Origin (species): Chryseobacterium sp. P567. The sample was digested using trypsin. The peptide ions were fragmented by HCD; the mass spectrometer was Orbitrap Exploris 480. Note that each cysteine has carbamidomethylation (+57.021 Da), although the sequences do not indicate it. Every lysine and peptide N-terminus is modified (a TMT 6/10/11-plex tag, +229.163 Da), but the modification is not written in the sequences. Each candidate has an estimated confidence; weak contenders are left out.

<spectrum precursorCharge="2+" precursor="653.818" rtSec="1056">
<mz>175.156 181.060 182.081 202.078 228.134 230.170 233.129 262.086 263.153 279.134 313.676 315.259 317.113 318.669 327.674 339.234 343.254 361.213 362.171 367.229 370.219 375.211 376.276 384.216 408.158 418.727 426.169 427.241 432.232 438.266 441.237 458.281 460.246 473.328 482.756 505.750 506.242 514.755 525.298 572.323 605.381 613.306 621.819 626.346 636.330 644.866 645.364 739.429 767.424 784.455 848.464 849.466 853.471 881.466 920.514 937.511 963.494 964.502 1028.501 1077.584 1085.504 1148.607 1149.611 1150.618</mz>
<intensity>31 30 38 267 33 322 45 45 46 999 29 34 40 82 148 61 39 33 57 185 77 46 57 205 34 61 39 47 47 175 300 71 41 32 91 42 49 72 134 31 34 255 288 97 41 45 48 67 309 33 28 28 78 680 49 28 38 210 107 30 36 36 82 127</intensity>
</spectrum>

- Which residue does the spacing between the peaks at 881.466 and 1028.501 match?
  The spacing of 147.035 matches methionine (M) with oxidation, whose residue mass is 147.035.

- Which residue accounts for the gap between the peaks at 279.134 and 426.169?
  The residue mass of methionine (M) with oxidation is 147.035, which matches the gap of 147.035.

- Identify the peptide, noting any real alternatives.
  HASELNM[+15.9949]PY (99%)

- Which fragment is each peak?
    279.134 y2
  881.466 b6
  230.170 cleaved tag
  767.424 b5
  441.237 b6^2+
  621.819 parent-CH4SO^2+
  964.502 b7-CH4SO
  384.216 b5^2+
  367.229 b1
  438.266 b2
  327.674 b4^2+
  525.298 b3
  1028.501 b7
  318.669 b4-H2O^2+
  853.471 a6
  514.755 b7^2+
  739.429 a5
  339.234 a1
  362.171 y3-CH4SO
  506.242 b7-NH3^2+
  432.232 b6-H2O^2+
  375.211 b5-H2O^2+
  262.086 int. NM[+15.9949]
  505.750 b7-H2O^2+
  636.330 b4-H2O
  426.169 y3
  182.081 y1
  408.158 y3-H2O
  228.134 int. LN

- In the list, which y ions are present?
  y1, y2 and y3.